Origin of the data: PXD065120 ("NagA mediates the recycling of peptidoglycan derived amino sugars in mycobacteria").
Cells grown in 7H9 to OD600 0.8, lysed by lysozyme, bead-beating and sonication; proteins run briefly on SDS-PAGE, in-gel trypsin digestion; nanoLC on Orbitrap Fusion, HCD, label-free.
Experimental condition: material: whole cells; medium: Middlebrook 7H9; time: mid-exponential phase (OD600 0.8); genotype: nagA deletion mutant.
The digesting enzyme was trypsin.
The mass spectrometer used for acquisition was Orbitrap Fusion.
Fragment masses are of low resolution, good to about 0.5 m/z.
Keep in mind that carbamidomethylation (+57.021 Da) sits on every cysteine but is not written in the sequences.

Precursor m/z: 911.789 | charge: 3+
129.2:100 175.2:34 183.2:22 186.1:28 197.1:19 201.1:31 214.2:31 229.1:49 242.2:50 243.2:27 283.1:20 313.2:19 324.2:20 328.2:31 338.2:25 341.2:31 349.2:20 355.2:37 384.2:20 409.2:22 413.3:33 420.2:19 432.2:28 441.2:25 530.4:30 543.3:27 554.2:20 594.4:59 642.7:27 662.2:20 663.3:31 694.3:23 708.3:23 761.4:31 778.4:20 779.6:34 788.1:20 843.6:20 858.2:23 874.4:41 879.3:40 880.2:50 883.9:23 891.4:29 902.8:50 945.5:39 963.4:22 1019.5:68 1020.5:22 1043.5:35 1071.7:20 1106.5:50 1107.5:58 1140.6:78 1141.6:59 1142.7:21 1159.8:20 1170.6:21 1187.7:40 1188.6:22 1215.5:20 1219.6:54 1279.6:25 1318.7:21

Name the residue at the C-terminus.
That is lysine (K).

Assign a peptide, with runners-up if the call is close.
VDGHPVGVIANQPMVLSGAIDNEASDK (confidence 99%)

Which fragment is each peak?
349.2 (y3+ +SDK) | 175.2 (y3++) | 420.2 (y4+ +A) | 663.3 (y6+ +NE) | 778.4 (y7+ +D) | 891.4 (y8+ +I) | 1019.5 (y10+ +GA) | 1106.5 (y11+ +S) | 1219.6 (y12+ +L) | 1318.7 (y13+ +V) | 409.2 (b4+) | 662.2 (b7+ +PVG) | 761.4 (b8+ +V) | 874.4 (b9+ +I) | 945.5 (b10+ +A) | 530.4 (b11++ +N) | 1187.7 (b12+ +Q) | 594.4 (b12++) | 642.7 (b13++ +P) | 708.3 (b14++ +M) | 858.2 (b17++ +VLS) | 129.2 (y1-H2O+) | 197.1 (b2-H2O+) | 1170.6 (b12-NH3+) | 1020.5 (y10+ isotope) | 1188.6 (b12+ isotope)

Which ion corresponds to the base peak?
It is y1-H2O+ at m/z 129.2: the last residue (K), charge 1+ after loss of water.

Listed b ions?
b4, b7, b8, b9, b10, b11, b12, b13, b14 and b17.